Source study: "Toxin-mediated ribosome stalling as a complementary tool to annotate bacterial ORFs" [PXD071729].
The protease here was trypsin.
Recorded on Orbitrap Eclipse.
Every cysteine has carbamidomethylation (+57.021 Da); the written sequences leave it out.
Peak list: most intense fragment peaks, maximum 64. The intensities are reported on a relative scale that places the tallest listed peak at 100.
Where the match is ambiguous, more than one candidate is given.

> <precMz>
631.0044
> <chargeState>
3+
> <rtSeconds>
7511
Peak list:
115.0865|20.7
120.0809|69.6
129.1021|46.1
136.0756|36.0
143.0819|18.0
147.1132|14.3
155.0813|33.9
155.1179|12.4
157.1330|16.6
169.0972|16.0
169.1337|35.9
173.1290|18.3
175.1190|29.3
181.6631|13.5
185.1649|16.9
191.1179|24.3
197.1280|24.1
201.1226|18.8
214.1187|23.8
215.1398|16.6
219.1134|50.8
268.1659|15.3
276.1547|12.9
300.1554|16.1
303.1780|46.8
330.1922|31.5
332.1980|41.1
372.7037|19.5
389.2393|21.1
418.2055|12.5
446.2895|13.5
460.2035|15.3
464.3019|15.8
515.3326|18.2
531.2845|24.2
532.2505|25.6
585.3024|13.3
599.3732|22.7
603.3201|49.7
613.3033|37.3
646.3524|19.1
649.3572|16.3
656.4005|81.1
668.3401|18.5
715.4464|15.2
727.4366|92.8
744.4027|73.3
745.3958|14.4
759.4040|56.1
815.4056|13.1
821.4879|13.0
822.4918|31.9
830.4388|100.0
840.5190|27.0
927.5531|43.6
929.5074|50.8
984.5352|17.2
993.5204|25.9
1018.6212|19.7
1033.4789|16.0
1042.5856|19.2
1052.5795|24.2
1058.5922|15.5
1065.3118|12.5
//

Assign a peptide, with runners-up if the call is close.
AAAATTAGAFMSLAGPIIEK
Confidence: 0.99

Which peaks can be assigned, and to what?
830.4388 -> y17-H2O++ | 727.4366 -> y7 | 656.4005 -> y6 | 744.4027 -> y15-H2O++ | 120.0809 -> F immonium | 129.1021 -> y1-H2O | 927.5531 -> y9 | 840.5190 -> y8 | 214.1187 -> b3 | 599.3732 -> y5 | 389.2393 -> y3 | 115.0865 -> a2 | 668.3401 -> b9-H2O | 143.0819 -> b2 | 1033.4789 -> b12-H2O | 1058.5922 -> y10 | 268.1659 -> int GPI | 147.1132 -> y1 | 815.4056 -> b10-H2O | 276.1547 -> y2

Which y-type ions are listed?
y1, y2, y3, y5, y6, y7, y8, y9 and y10.

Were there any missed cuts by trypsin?
Count: 0.

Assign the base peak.
m/z 830.4388 corresponds to y17-H2O++, i.e. the last 17 residues (ATTAGAFMSLAGPIIEK), charge 2+ after loss of water.

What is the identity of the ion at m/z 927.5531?
It is y9 at m/z 927.5531: the last 9 residues (SLAGPIIEK), charge 1+.